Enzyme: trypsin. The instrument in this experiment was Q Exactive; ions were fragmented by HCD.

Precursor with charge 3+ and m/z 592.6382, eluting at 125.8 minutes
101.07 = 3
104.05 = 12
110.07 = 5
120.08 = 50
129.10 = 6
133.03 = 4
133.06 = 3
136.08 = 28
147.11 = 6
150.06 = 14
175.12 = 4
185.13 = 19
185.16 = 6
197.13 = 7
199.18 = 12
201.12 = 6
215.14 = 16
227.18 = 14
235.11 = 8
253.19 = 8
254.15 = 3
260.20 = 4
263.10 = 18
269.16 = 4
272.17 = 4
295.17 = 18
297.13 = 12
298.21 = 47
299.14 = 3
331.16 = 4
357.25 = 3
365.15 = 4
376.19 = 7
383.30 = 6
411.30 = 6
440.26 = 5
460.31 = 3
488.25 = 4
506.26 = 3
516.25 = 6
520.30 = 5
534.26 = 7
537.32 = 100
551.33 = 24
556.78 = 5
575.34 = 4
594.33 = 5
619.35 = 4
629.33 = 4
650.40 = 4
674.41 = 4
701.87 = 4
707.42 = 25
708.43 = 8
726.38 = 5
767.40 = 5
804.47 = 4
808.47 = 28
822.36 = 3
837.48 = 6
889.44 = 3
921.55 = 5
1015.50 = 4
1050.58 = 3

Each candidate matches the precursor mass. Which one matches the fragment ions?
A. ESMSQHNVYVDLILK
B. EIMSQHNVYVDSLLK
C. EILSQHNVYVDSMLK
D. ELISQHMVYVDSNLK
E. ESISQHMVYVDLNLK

B, which is EIMSQHNVYVDSLLK.

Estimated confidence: 0.99
Marked peaks: 101.07 = Imm-Q, 104.05 = Imm-M, 110.07 = Imm-H, 129.10 = y1-H2O, 136.08 = Imm-Y, 147.11 = y1, 215.14 = a2, 260.20 = y2, 460.31 = y4, 575.34 = y5, 594.33 = y10++, 674.41 = y6, 701.87 = y12++, 767.40 = y13++, 822.36 = b7-H2O, 837.48 = y7, 1050.58 = y9
Further peaks fit a co-eluting peptide: FDLTGLPPAPR [z=2] - 175.12 = y1, 263.10 = b2, 376.19 = b3, 440.26 = y4, 534.26 = b5, 537.32 = y5, 650.40 = y6, 707.42 = y7, 808.47 = y8, 921.55 = y9